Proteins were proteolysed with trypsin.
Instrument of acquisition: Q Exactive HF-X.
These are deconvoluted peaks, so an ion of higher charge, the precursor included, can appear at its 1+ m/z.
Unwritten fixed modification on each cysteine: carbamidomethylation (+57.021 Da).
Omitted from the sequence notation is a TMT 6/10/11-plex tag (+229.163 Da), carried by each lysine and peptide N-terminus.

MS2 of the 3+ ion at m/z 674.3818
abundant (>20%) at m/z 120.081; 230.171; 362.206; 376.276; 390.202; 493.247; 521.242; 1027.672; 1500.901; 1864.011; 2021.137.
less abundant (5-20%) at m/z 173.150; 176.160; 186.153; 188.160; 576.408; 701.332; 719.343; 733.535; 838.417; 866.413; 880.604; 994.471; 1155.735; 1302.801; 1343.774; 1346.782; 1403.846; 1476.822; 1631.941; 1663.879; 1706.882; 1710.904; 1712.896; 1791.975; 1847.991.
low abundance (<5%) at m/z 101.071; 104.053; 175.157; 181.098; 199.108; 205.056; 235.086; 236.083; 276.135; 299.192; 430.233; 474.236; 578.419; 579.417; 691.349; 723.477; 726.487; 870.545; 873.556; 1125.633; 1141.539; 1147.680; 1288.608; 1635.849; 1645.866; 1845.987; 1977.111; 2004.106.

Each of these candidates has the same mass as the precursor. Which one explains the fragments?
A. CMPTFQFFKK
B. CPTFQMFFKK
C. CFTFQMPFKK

A.

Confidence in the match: very high
Annotation: {"101.071": "Q immonium", "104.053": "M immonium", "120.081": "F immonium", "181.098": "PT-H2O internal", "199.108": "PT internal", "230.171": "intact tag", "276.135": "FQ internal", "362.206": "a1", "376.276": "y1", "390.202": "b1", "474.236": "PTFQ internal", "493.247": "a2", "521.242": "b2", "691.349": "a4", "701.332": "b4-H2O", "719.343": "b4", "733.535": "y2", "838.417": "a5", "866.413": "b5", "880.604": "y3", "994.471": "b6", "1027.672": "y4", "1141.539": "b7", "1155.735": "y5", "1288.608": "b8", "1302.801": "y6", "1403.846": "y7", "1500.901": "y8", "1631.941": "y9", "1645.866": "b9", "2021.137": "precursor"}